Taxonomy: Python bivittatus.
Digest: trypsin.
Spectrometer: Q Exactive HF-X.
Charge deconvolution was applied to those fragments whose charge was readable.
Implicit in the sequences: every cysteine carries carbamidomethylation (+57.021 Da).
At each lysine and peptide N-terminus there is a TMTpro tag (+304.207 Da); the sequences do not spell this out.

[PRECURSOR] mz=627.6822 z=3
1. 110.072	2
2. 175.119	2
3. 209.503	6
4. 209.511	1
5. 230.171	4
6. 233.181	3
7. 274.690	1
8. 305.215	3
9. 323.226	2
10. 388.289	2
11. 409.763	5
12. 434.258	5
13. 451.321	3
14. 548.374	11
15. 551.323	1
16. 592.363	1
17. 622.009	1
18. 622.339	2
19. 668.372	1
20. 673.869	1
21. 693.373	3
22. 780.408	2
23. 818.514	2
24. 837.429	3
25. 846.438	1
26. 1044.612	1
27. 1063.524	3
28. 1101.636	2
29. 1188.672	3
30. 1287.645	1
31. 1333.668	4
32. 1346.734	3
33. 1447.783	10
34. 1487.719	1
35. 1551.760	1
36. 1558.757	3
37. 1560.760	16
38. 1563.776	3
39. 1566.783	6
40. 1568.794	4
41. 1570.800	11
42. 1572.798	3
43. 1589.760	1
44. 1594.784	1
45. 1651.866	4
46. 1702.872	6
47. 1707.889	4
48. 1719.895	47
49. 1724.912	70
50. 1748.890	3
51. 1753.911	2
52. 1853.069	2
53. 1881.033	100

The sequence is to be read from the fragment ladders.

From precursor m/z 627.6822 and charge 3+, the neutral mass comes to 1880.025 Da.

Here is the y series, read from the C-terminus and starting from water plus a proton (19.018):
y1 451.321: +432.303 = K(+304.21)
y2 548.374: +97.053 = P
y4 818.514: +270.140 = a gap that may be N + R (this step gives no order)
y6 1044.612: +226.098 = a gap that may be E + P (this step gives no order)
y7 1101.636: +57.024 = G
y8 1188.672: +87.036 = S
y10 1346.734: +158.062 = a gap that may be A + S, or G + T (this step gives no order)
y11 1447.783: +101.049 = T
From the last y ion to the whole peptide (MH+): 433.25 = E with the terminal +304.21

The b-ion series, read from the N-terminus, with a start of 1.007 (one proton):
b1 434.258: +433.251 = E with the terminal +304.21
b3 622.339: +188.081 = a gap that may be G + M, or S + T (this step gives no order)
b4 693.373: +71.034 = A
b5 780.408: +87.035 = S
b6 837.429: +57.021 = G
b8 1063.524: +226.095 = a gap that may be E + P (this step gives no order)
b10 1333.668: +270.144 = a gap that may be N + R (this step gives no order)
From the final b ion to the whole peptide (MH+ minus water): 529.35 = a gap that may be K(+304.21) + P (this step gives no order)

b 622.339 plus y 1346.734 differs from the neutral mass plus two protons by 87.03 = S

These singly charged ions give only part of the sequence: ETSASG<gap 226.095><gap 270.144>PK.

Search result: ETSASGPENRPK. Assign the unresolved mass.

PE accounts for the 226.095 gap (calc. 226.095).
NR accounts for the 270.144 gap (calc. 270.144).
Peptide mass: 1880.025 Da (calculated).

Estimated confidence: firm
Annotation: 451.321 is y1, 548.374 is y2, 274.690 is y2++, 818.514 is y4, 409.763 is y4++, 1044.612 is y6, 1101.636 is y7, 551.323 is y7++, 1188.672 is y8, 1346.734 is y10, 673.869 is y10++, 1447.783 is y11, 434.258 is b1, 622.339 is b3, 693.373 is b4, 780.408 is b5, 837.429 is b6, 1063.524 is b8, 1333.668 is b10, 622.009 is prec-NH3+++, 1881.033 is prec, 305.215 is cleaved tag